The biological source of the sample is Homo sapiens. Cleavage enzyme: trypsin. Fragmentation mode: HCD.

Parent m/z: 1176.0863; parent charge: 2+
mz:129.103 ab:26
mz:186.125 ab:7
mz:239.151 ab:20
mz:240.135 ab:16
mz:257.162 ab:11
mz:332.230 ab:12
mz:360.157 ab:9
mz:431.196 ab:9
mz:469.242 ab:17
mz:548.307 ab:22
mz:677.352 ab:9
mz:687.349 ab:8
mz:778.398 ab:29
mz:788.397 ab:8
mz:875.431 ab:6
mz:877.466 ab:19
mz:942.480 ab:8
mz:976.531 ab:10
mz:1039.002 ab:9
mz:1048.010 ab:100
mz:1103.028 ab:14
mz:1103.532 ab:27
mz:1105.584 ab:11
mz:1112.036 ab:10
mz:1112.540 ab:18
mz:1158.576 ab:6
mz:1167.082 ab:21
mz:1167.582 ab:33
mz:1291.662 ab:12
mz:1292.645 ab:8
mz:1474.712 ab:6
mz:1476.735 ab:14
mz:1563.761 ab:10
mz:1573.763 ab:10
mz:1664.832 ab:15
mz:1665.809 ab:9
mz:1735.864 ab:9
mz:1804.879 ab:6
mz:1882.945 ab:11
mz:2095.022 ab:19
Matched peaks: y3 (332.23) | y5 (548.31) | y6 (677.35) | y7 (778.40) | y8 (877.47) | y9 (976.53) | y10 (1105.58) | y11 (1291.66) | y13 (1476.74) | y14 (1563.76) | y15 (1664.83) | y16 (1735.86) | y17 (1882.95) | y19 (2095.02) | y19++ (1048.01) | y20++ (1112.04) | b2 (257.16) | b4 (469.24) | b6 (687.35) | b7 (788.40) | b8 (875.43) | b13 (1474.71) | b14 (1573.76) | b20++ (1103.03) | y1-H2O (129.10) | y19-H2O++ (1039.00) | y20-NH3++ (1103.53) | b2-H2O (239.15) | b2-NH3 (240.14) | precursor-H2O++ (1167.08) | precursor-NH3++ (1167.58) | internal GK (186.13) | internal PDF (360.16) | internal PDFA (431.20) | y20++ 13C (1112.54)
Peptide: KQPDFATSGQWEVVTESEGKK, 99%
Elemental formula: C103H159N27O36 | Protein match: Flavin-containing monooxygenase 5 (FMO5, P49326) | Location: 116-136 | Residues whose order the peaks leave open: P3-D4, G9-Q10, S17-E18, G19-K20